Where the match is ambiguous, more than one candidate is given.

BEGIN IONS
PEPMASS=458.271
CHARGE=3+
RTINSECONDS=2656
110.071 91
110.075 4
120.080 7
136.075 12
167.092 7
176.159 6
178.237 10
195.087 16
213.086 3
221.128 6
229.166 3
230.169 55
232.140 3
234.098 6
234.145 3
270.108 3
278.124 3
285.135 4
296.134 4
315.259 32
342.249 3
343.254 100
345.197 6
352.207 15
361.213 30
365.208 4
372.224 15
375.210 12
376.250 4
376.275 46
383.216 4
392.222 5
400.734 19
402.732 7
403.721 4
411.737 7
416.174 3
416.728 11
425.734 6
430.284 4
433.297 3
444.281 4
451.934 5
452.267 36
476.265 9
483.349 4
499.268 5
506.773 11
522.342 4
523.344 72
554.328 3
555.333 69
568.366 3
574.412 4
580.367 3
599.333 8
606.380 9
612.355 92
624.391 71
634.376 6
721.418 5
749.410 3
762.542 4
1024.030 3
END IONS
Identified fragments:
immonium H 110.071
immonium F 120.080
int(GH-CO) 167.092
int(GH) 195.087
int(PD) 213.086
intact tag 230.169
int(PDG) 270.108
int(GHT-H2O) 278.124
int(GHT) 296.134
a1 315.259
b1 343.254
y4-H2O^2+ 372.224
b5^2+ 375.210
y1 376.275
y5-H2O^2+ 400.734
b6-H2O^2+ 416.728
b6^2+ 425.734
p-H2O^3+ 452.267
b7^2+ 499.268
y7-H2O^2+ 506.773
y2 523.344
b3 555.333
y3-H2O 606.380
b4 612.355
y3 624.391
a5 721.418
b5 749.410
Candidate peptides: {"(+229.16)-LPDGHTFK(+229.16)": "secure, 99%"}
PTMs: a TMT 6/10/11-plex tag on the N-terminus and a TMT 6/10/11-plex tag on K8
Explained intensity: 79%
Bonds covered: 6 of 7
Protein: Galectin (LGALS1, A0ABI8A295)
Organism: Felis catus
Measured neutral mass: 1371.791 Da
Order taken from the database: P2-D3

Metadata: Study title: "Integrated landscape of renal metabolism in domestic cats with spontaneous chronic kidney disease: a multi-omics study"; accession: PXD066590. Origin (species): Felis catus. Conditions of this sample: material: kidney medulla. Cleavage enzyme: trypsin. Run on Orbitrap Fusion Lumos.